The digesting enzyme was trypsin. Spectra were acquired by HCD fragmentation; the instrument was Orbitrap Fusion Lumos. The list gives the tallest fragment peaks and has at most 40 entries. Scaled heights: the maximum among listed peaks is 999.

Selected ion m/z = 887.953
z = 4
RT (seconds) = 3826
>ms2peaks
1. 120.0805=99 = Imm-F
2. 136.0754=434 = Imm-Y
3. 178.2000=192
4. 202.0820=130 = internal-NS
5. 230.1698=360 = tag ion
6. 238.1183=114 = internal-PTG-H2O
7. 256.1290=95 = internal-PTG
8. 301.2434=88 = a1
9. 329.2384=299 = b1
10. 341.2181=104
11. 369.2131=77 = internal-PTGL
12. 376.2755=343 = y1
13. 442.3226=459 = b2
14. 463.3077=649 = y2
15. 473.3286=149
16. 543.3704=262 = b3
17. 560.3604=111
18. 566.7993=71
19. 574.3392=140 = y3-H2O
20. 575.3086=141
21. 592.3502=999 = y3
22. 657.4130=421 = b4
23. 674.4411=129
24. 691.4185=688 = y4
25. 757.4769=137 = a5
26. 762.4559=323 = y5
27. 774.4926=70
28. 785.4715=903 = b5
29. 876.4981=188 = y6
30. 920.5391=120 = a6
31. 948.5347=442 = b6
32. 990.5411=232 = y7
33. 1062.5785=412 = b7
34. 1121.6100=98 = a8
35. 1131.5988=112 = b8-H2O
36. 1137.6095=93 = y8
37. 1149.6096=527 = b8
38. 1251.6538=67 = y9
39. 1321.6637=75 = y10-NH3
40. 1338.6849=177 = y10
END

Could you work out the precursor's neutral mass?
It is 3547.783 Da, since (m/z − 1.00728) × 4 gives that value.

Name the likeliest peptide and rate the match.
1) [TMT6plex]-VITNQYNSPTGLYSSENISNFNNAVESK[TMT6plex] (prob. 99%)